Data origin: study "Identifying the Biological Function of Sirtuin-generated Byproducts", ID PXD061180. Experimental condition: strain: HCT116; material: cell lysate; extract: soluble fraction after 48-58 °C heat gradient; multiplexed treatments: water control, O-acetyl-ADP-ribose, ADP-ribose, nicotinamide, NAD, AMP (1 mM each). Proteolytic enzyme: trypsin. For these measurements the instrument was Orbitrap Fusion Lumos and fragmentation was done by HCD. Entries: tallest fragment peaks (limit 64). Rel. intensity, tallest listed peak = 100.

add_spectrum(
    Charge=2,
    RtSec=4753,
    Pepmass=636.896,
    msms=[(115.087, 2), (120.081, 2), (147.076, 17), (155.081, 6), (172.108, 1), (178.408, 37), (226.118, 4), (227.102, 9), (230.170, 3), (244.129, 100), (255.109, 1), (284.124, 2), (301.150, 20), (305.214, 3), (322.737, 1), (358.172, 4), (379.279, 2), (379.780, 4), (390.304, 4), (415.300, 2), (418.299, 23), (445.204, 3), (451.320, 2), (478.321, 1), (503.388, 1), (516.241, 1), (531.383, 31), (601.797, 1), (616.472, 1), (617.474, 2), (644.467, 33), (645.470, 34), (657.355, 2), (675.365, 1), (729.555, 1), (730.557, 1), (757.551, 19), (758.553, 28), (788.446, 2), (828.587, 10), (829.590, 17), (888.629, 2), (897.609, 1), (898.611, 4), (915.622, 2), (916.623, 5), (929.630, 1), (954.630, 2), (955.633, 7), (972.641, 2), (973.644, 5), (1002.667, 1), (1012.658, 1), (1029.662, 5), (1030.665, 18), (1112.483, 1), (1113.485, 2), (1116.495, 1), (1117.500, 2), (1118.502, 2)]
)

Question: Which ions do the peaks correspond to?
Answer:
- y(1), 147.08
- internal GP, 155.08
- y(2)-H2O, 226.12
- y(2)-NH3, 227.10
- y(2), 244.13
- y(3)-NH3, 284.12
- y(3), 301.15
- cleaved tag, 305.21
- y(4), 358.17
- a(1), 390.30
- b(1), 418.30
- y(5), 445.20
- a(2), 503.39
- y(6), 516.24
- b(2), 531.38
- a(3), 616.47
- b(3), 644.47
- a(4), 729.56
- b(4), 757.55
- b(5), 828.59
- b(6)-H2O, 897.61
- b(6), 915.62
- b(7)-H2O, 954.63
- b(7), 972.64
- b(8), 1029.66

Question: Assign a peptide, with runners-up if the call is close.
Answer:
1. (+304.21)-LIILASGGPQ (99%)